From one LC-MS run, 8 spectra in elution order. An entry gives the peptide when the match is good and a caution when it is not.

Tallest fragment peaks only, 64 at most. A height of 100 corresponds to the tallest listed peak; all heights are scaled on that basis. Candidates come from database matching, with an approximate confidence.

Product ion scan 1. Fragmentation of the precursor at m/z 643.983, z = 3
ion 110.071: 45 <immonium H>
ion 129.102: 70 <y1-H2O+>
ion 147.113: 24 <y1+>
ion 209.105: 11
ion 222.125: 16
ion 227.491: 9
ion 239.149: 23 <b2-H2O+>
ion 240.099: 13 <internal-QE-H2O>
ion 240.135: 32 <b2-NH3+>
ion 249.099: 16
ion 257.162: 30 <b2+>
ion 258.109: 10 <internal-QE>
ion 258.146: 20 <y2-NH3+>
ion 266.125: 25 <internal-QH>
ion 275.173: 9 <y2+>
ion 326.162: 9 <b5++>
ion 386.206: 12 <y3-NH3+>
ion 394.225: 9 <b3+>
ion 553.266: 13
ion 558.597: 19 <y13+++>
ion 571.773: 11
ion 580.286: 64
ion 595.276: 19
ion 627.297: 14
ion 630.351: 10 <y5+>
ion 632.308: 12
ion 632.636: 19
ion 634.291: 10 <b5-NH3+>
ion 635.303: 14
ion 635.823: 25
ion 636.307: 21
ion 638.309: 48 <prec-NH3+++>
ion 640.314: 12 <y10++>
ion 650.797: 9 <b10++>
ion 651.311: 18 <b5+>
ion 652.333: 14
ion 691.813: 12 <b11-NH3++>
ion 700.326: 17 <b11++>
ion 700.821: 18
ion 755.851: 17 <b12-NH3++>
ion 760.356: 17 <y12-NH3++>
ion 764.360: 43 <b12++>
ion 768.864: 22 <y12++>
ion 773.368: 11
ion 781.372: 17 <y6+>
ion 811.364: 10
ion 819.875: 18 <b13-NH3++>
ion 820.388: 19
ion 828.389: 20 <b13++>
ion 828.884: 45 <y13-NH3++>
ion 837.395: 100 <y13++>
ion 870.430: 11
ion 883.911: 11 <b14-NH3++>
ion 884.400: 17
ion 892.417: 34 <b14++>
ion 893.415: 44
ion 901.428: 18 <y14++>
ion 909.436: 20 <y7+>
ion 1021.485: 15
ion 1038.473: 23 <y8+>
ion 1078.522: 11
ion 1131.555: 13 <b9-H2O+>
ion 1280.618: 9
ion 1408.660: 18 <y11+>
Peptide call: KQHQELQEQEVQQQK with a sodium ion in place of a proton (+21.982 Da) (unlocalised) (prob. 90%)
Neutral mass: 1928.927 Da

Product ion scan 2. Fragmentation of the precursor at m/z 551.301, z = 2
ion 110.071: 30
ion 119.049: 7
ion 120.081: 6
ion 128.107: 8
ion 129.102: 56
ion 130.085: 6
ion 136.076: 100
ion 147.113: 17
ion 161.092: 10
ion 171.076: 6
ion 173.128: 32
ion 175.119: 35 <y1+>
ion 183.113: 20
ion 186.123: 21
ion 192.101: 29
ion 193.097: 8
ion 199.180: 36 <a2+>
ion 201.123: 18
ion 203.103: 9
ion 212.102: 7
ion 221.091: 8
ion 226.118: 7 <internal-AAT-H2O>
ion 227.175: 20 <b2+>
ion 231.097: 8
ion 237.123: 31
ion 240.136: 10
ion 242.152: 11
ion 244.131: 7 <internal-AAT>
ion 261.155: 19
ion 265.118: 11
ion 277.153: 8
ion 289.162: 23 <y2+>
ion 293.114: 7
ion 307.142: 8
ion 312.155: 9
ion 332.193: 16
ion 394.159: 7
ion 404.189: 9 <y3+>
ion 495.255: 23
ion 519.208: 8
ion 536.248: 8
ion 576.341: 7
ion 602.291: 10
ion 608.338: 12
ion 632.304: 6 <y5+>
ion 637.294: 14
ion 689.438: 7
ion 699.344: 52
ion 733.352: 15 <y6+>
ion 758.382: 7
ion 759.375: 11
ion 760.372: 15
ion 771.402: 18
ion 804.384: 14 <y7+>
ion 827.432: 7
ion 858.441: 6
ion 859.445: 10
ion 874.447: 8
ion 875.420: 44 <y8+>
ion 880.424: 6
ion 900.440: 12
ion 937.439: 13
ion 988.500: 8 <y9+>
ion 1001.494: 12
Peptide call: ILAATIDN(+0.98)NR (prob. 75%); or ILAATIDNN(+0.98)R (prob. 25%)
The doubt is over which residue is modified.
Neutral mass: 1100.587 Da

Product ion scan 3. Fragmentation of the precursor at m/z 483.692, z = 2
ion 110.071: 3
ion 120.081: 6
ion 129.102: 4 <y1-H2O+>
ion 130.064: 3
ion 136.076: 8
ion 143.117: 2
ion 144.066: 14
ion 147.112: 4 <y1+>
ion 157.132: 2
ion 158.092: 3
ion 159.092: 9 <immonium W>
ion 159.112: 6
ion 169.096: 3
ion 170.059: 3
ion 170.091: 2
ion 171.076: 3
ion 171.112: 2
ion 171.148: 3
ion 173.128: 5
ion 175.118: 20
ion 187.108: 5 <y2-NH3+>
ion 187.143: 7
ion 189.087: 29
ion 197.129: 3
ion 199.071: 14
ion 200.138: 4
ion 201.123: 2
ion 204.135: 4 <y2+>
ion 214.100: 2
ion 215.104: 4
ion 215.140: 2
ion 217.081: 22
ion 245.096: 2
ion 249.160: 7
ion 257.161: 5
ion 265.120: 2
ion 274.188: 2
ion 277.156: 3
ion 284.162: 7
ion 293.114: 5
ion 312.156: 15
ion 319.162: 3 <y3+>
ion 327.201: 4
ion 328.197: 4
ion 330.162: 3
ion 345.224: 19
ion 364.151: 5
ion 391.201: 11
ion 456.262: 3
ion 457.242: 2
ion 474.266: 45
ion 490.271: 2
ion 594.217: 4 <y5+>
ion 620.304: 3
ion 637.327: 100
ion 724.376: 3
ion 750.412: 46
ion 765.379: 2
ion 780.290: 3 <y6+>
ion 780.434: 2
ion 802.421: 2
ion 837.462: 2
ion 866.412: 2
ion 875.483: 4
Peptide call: WWC(+57.02)N(+0.98)DGK (prob. 80%)
Neutral mass: 965.369 Da

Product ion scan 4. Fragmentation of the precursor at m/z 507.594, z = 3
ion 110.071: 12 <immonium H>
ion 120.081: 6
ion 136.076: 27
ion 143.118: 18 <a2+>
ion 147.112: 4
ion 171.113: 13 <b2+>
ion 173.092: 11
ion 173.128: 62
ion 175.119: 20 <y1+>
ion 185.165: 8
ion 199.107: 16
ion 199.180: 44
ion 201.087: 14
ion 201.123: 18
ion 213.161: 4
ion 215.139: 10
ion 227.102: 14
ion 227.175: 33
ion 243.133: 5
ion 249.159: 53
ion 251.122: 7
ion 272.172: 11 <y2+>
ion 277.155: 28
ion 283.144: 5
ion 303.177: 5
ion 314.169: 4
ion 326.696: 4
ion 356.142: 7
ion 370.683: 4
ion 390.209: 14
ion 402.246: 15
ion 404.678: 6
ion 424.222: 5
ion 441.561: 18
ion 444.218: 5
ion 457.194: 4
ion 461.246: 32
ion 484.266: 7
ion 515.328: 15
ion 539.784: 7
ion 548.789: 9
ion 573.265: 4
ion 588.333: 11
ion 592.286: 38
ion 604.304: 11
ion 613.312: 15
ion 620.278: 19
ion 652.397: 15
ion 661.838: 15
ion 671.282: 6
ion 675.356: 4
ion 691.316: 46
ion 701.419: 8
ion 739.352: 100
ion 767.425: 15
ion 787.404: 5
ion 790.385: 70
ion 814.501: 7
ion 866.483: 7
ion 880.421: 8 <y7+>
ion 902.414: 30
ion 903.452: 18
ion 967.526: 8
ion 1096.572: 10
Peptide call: AVELEVLDNHEPR (prob. 35%)
Neutral mass: 1519.760 Da

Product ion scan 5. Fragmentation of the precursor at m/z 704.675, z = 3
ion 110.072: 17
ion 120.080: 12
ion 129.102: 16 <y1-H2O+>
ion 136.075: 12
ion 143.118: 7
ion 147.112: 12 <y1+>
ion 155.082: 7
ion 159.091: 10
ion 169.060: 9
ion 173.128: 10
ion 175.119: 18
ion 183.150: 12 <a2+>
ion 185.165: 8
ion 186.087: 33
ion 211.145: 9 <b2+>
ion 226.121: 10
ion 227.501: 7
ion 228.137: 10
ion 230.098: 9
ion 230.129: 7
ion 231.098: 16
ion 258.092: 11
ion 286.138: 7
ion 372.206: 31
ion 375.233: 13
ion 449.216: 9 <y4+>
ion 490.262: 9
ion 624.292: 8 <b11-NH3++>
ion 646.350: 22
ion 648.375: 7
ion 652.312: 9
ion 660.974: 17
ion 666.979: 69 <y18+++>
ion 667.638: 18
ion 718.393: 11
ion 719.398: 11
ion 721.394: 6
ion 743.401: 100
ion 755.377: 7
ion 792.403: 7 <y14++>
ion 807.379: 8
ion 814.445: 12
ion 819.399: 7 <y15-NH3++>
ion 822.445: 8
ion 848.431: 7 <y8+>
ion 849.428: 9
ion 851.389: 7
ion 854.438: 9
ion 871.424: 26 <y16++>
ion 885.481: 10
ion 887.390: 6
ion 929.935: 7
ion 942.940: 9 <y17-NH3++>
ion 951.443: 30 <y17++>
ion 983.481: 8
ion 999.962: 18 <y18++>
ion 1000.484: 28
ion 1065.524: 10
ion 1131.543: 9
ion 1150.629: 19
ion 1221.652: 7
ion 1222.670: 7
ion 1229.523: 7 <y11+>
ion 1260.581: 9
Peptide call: IPC(+57.02)SALLKDDITQAVAC(+57.02)AK and a calcium ion in place of two protons (+37.947 Da), position not fixed by the fragments (prob. 40%)
Neutral mass: 2111.003 Da

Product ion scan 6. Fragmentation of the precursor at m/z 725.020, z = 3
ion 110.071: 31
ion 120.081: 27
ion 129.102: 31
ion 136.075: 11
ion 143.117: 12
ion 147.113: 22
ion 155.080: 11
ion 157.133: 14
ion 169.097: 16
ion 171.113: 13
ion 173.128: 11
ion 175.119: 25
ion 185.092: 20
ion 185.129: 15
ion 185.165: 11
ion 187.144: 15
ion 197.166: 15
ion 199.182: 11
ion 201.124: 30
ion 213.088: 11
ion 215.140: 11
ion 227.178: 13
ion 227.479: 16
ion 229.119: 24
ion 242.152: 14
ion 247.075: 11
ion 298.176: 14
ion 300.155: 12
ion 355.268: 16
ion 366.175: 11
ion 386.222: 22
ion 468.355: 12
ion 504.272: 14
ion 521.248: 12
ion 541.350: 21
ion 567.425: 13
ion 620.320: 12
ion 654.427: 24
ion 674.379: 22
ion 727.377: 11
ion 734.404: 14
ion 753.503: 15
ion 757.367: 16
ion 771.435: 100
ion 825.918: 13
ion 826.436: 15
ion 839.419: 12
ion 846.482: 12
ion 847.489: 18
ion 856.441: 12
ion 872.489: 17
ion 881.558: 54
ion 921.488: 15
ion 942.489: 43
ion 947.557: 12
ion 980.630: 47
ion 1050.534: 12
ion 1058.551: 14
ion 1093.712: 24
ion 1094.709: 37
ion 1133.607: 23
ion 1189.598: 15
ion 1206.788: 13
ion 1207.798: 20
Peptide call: no reliable match
Neutral mass: 2172.038 Da

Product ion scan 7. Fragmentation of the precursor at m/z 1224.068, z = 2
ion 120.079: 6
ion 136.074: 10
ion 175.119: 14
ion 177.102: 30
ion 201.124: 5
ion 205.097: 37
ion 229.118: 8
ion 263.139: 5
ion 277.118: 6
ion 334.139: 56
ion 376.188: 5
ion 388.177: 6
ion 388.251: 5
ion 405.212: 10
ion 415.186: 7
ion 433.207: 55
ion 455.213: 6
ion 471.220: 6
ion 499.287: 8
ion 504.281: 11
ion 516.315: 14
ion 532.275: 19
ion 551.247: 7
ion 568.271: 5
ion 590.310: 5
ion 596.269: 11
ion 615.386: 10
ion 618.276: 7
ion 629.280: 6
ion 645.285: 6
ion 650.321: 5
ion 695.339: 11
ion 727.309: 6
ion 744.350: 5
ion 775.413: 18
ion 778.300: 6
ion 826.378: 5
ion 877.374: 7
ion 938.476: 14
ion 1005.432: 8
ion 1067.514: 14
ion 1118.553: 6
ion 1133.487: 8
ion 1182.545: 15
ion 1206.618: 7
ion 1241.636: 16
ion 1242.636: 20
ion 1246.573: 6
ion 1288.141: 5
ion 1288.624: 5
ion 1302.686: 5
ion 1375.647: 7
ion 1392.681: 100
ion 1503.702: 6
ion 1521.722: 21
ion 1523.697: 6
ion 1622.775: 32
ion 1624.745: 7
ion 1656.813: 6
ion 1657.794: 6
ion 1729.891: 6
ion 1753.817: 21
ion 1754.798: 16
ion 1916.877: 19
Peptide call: none found
Neutral mass: 2446.121 Da

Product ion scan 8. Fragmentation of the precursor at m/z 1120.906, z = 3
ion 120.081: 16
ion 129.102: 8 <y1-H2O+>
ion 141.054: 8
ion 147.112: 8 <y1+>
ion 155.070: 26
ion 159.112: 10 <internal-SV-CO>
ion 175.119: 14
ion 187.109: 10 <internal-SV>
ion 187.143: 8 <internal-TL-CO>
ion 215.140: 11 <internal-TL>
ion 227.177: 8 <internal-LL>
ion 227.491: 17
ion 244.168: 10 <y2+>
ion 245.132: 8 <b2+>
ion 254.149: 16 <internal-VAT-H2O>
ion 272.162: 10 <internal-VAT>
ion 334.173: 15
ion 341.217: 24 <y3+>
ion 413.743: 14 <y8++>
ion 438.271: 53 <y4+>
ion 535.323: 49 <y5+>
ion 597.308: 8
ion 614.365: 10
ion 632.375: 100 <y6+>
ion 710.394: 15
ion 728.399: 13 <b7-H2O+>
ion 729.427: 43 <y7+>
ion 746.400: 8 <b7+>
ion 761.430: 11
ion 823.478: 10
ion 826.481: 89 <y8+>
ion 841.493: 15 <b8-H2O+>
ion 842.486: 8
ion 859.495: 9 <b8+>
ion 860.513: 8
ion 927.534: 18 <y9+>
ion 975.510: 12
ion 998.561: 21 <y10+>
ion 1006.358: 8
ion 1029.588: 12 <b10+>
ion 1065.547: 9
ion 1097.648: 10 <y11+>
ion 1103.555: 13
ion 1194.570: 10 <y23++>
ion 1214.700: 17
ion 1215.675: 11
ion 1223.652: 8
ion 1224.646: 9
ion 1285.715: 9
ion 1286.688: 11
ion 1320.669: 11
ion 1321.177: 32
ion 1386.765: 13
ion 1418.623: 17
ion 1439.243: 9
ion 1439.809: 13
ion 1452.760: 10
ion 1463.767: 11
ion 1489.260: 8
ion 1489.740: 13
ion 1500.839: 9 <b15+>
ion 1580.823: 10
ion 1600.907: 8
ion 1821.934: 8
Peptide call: IMTTLSVLLGVDLGSMDEEEEVATPPPPPPPK with an M+1 precursor (prob. 99%)
Bonds covered: 17 of 31
Neutral mass: 3359.696 Da (M+1 peak)

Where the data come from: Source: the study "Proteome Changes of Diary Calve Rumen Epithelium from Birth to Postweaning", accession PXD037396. The sample comes from Bos taurus. The sample: strain: Holstein; material: rumen epithelium. Digestion of the proteins employed trypsin. Note that the data were acquired on Q Exactive HF with HCD fragmentation.